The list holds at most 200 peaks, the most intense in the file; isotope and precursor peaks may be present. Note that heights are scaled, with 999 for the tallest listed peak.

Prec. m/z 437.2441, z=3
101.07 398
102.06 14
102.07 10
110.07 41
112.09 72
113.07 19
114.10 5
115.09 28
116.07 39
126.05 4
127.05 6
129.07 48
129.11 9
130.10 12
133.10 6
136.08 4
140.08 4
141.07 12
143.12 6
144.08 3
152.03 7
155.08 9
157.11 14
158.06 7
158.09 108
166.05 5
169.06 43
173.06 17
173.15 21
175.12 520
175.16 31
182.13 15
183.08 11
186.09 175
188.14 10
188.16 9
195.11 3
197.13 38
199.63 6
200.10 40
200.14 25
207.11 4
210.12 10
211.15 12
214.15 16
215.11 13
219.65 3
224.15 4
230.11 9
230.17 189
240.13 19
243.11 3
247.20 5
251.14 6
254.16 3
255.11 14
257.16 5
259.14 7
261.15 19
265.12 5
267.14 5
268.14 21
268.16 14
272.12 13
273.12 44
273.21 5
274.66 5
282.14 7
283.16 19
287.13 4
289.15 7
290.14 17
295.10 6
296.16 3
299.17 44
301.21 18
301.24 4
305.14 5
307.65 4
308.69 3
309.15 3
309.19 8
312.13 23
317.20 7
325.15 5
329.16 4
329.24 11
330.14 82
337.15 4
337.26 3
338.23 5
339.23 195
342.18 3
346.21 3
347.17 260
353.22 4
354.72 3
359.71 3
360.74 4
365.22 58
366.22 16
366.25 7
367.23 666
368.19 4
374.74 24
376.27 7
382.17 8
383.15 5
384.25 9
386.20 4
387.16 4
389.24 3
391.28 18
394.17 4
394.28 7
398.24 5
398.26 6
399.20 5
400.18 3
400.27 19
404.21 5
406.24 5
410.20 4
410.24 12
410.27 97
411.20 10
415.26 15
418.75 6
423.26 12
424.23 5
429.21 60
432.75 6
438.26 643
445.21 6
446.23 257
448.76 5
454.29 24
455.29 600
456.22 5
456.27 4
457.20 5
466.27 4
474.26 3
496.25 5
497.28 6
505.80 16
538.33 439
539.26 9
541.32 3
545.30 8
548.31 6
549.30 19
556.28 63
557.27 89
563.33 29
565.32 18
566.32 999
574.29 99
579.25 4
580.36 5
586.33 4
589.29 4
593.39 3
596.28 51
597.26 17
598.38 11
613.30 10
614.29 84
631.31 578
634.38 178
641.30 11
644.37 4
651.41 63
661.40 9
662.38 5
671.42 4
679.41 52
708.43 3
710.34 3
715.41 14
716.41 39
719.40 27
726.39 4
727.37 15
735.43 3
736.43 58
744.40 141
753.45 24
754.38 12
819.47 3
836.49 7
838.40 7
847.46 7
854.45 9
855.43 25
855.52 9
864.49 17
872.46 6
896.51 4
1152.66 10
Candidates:
#1 [TMT6plex]-HAQIGQVGDR, probability 99%
Modifications: a TMT 6/10/11-plex tag on the N-terminus
Formula: C52[13C]4H93N18[15N]O17
Matched intensity: 68%
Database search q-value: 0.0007
Protein: Clathrin heavy chain (NEMVEDRAFT_v1g163153, A7RVC0)
Residues: 1196-1205
Observed mass: 1308.710 Da
Cleavage: one end was not made by the enzyme
Peaks accounted for: 101.07 imm Q | 102.07 imm Q M+1 | 110.07 imm H | 112.09 imm R-NH3 | 129.11 imm R | 157.11 y(1)-H2O | 158.09 y(1)-NH3 | 173.06 internal GD | 175.12 y(1) | 186.09 internal GQ | 200.10 internal AQ | 230.17 tag ion | 272.12 internal VGD | 273.12 y(2)-NH3 | 274.66 b(3)-H2O²⁺ | 290.14 y(2) | 299.17 internal QIG | 307.65 y(6)-NH3²⁺ | 329.16 y(3)-H2O | 330.14 y(3)-NH3 | 339.23 a(1) | 342.18 internal GQVG | 347.17 y(3) | 359.71 b(5)-H2O²⁺ | 367.23 b(1) | 398.24 internal IGQV | 400.18 internal QVGD | 410.27 a(2) | 424.23 b(6)-NH3²⁺ | 429.21 y(4)-NH3 | 432.75 b(6)²⁺ | 446.23 y(4) | 538.33 a(3) | 548.31 b(3)-H2O | 549.30 b(3)-NH3 | 556.28 y(5)-H2O | 557.27 y(5)-NH3 | 566.32 b(3) | 574.29 y(5) | 613.30 y(6)-H2O | 614.29 y(6)-NH3 | 631.31 y(6) | 651.41 a(4) | 661.40 b(4)-H2O | 662.38 b(4)-NH3 | 679.41 b(4) | 708.43 a(5) | 719.40 b(5)-NH3 | 726.39 y(7)-H2O | 727.37 y(7)-NH3 | 736.43 b(5) | 744.40 y(7) | 836.49 a(6) | 847.46 b(6)-NH3 | 854.45 y(8)-H2O | 855.43 y(8)-NH3 | 864.49 b(6) | 872.46 y(8)

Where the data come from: The sample material stems from Nematostella vectensis. Experimental condition: material: decellularized mesoglea (extracellular matrix). The proteins were cleaved with trypsin. Instrument | Q Exactive.